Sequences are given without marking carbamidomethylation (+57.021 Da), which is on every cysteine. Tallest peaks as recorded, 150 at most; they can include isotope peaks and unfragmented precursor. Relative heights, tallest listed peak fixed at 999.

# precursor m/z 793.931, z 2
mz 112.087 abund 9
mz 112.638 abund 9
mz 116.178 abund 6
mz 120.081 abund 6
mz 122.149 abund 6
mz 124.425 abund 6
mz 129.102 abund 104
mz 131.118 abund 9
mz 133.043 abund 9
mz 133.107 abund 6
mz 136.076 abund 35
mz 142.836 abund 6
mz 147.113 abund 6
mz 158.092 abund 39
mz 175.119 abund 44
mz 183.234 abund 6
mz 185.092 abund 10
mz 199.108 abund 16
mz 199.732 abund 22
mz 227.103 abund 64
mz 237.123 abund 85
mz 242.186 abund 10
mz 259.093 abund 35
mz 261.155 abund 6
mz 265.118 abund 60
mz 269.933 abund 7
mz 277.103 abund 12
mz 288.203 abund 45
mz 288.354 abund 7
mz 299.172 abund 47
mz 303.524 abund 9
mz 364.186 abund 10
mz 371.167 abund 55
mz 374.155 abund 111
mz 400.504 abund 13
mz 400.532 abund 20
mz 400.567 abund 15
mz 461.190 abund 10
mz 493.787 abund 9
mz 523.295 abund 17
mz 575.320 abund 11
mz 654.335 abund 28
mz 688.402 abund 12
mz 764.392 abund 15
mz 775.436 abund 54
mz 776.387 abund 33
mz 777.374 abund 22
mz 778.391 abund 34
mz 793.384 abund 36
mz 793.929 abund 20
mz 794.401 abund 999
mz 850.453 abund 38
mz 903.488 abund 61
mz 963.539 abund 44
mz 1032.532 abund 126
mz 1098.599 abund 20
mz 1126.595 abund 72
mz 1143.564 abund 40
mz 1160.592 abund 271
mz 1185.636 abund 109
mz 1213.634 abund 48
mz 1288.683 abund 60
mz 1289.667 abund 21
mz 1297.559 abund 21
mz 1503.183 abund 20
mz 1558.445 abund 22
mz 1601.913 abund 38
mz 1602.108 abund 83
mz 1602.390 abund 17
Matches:
1. NALKQEQSLSAELR [0.99]
Mods: none | Chemical formula: C66H115N21O24 | Theoretical neutral mass: 1585.8424 Da | Backbone bonds with an ion: 9 of 13 | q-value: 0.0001 | From protein: TMF_TATA_bd domain-containing protein (A0A3Q0KU06) | Position in protein: 894-907 | Measured neutral mass: 1585.847 Da | Order not fixed by the main ion series: N1-L3, S10-E12
Interpreted peaks: 112.087 is R-NH3 immonium, 158.092 is a2, 175.119 is y1, 288.203 is y2, 299.172 is b3, 575.320 is y5, 688.402 is y6, 775.436 is y7, 793.929 is precursor++, 903.488 is y8, 1032.532 is y9, 1143.564 is y10-NH3, 1160.592 is y10, 1288.683 is y11

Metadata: Material from Schistosoma mansoni was analysed. Proteolysis: trypsin.